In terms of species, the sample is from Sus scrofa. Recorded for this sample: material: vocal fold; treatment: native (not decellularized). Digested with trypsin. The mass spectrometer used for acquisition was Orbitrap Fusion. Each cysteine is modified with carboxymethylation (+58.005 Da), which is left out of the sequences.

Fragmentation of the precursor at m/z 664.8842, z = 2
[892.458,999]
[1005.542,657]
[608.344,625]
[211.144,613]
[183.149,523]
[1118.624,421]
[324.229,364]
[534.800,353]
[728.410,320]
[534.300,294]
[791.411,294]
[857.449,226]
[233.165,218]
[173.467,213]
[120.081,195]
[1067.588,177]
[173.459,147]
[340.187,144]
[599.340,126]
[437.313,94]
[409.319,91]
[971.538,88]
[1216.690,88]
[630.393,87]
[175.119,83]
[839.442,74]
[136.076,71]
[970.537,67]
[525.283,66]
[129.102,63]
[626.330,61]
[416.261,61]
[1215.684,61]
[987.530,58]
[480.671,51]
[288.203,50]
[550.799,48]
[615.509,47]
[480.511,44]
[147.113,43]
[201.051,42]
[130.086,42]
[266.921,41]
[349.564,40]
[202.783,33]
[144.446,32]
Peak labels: y1 +R (175.12); y2 +L (288.20); y3 +Q (416.26); y5 +TL (630.39); y6 +C (791.41); y7 +T (892.46); y8 +L (1005.54); y9 +L (1118.62); y10 +P (1215.68); y10 2+ (608.34); b2 +LP (211.14); b3 +L (324.23); b4 +L (437.31); y8-H2O (987.53); y10-H2O 2+ (599.34); a2 (183.15); a4 (409.32); y10 M+1 (1216.69)
Top hit: LPLLTCTLQLR
ID confidence: 99%
Modified residues: only the fixed ones
Formula: C59H105N15O17S
Calculated mass: 1327.7534 Da
Error: +0.4 ppm
Intensity explained: 62%
Bonds covered: 9 of 10
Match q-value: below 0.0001